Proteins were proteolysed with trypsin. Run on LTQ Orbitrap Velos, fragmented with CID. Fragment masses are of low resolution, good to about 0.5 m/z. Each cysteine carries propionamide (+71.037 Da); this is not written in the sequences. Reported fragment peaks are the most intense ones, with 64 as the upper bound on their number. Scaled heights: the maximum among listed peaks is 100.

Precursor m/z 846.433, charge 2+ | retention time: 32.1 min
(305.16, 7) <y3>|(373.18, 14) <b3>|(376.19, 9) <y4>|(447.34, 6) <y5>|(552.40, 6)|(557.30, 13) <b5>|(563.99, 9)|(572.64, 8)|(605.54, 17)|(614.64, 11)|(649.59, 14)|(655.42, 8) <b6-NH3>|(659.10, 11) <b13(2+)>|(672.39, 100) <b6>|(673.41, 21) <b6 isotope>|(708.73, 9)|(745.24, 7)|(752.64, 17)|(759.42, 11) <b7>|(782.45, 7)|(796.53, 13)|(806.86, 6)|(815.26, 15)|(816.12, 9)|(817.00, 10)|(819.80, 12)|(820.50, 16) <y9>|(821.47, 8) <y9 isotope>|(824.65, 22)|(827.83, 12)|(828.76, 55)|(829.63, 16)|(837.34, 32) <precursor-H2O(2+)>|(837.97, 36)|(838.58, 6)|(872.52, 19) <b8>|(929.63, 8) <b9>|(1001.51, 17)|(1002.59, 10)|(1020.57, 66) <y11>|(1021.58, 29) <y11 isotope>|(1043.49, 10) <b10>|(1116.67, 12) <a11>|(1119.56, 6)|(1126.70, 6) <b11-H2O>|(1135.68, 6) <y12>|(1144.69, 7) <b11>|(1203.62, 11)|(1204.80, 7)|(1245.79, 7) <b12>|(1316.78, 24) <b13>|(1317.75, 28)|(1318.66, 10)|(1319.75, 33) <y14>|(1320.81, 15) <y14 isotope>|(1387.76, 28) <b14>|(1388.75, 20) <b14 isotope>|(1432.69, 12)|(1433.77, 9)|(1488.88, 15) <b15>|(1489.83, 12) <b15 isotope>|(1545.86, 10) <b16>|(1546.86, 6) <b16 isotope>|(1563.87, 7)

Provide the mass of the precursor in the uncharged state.
1690.851 Da, from (m/z − 1.00728) × 2.

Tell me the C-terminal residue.
K, that is, lysine.

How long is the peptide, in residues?
The peptide has 17 residues.

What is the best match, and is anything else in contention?
RTDALDSLGNTTAATGK (confidence 0.99)

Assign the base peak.
The m/z 672.39 peak is b6, meaning the first 6 residues (RTDALD), charge 1+.